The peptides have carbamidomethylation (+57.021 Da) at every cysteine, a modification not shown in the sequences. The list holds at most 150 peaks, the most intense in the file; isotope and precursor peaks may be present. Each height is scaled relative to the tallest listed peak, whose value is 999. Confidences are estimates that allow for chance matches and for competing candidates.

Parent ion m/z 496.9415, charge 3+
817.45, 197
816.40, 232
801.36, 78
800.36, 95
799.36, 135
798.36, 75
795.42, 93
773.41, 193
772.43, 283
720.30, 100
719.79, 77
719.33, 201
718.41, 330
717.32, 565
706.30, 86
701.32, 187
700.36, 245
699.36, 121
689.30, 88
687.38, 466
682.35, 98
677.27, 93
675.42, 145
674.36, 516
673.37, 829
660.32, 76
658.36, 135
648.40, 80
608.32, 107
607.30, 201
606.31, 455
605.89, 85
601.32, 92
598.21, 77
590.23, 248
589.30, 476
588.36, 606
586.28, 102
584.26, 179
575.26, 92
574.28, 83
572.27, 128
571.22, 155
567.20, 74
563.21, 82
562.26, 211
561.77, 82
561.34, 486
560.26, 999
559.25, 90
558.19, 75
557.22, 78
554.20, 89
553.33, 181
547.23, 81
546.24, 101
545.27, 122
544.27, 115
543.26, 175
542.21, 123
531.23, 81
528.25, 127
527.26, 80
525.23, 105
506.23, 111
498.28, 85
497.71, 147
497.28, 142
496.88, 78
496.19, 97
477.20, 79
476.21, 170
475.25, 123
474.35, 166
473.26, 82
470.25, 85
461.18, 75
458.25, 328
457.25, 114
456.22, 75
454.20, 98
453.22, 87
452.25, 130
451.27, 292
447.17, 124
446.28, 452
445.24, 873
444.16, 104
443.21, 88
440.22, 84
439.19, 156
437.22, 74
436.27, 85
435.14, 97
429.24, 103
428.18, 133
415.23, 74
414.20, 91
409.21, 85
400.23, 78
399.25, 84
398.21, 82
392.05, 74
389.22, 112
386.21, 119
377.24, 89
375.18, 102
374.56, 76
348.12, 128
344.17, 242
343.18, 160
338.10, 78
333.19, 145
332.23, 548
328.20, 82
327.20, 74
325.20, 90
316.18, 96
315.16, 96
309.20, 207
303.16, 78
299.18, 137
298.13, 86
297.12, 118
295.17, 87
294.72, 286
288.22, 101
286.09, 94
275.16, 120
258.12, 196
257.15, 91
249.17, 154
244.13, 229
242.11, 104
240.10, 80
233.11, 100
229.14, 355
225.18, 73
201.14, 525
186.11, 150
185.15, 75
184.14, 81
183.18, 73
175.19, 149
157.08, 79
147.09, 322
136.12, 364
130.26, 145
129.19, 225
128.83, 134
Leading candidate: KLTMDQVIDIGQK
Est. probability: 99%
Next best: -
PTMs: none
Chemical formula: C64H113N17O21S
Theoretical neutral mass: 1487.8018 Da
Error: +0.6 ppm
Intensity explained: 25%
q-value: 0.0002
Species: Trichodesmium erythraeum
Fragment ions: 147.09 y1, 275.16 y2, 332.23 y3, 445.24 y4, 560.26 y5, 673.37 y6, 772.43 y7, 242.11 b2, 343.18 b3, 474.35 b4, 717.32 b6, 816.40 b7, 257.15 y2-18, 225.18 b2-17, 325.20 b3-18, 798.36 b7-18, 561.34 y5 13C, 718.41 b6 13C

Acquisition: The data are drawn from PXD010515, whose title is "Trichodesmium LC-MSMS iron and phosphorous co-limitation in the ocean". The origin of the sample is Trichodesmium erythraeum IMS101. Conditions of this sample: strain: IMS101. Digestion of the proteins employed trypsin. Instrument used: Orbitrap Fusion. Fragment tolerance: 0.5 m/z.